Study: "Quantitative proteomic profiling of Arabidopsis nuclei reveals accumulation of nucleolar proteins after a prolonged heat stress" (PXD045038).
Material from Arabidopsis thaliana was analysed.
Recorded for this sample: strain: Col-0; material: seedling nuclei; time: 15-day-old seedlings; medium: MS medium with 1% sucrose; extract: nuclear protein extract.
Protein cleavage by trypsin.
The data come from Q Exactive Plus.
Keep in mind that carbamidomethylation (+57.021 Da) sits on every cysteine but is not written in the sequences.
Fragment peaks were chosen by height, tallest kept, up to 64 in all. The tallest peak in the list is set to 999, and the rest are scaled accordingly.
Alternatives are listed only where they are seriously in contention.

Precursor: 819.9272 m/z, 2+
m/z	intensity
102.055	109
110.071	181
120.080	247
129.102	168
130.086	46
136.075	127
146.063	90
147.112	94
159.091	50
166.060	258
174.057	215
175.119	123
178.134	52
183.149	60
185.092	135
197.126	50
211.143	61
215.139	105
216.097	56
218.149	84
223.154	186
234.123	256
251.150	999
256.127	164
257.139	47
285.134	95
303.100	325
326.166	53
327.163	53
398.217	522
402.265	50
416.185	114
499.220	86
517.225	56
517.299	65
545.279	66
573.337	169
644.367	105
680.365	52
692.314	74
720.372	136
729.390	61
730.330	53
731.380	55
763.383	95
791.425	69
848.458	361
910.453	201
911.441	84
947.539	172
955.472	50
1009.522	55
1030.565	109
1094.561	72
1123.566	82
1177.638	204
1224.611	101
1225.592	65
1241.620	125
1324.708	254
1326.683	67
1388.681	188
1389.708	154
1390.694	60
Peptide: LHFFM[Oxidation]VGFAPLTSR (confidence 99%)
Error: +0.6 ppm
Bond coverage: 9 of 13
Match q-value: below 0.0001
Precursor neutral mass: 1637.840 Da
Residues whose order the peaks leave open: G7-F8, P10-S13
Annotated peaks: 251.150 is b_2, 398.217 is b_3, 848.458 is y_8, 120.080 is immonium F, 1177.638 is y_11-CH4SO, 1388.681 is y_12, 223.154 is a_2, 110.071 is immonium H, 947.539 is y_9, 573.337 is y_5, 1241.620 is y_11, 175.119 is y_1, 1030.565 is y_10-CH4SO, 215.139 is internal LT, 644.367 is y_6, 1224.611 is y_11-NH3, 285.134 is internal HF, 763.383 is y_13 2+, 692.314 is b_5, 1094.561 is y_10, 545.279 is b_4, 211.143 is internal PL, 183.149 is internal PL-CO, 731.380 is y_13-CH4SO 2+, 197.126 is internal LT-H2O, 257.139 is internal HF-CO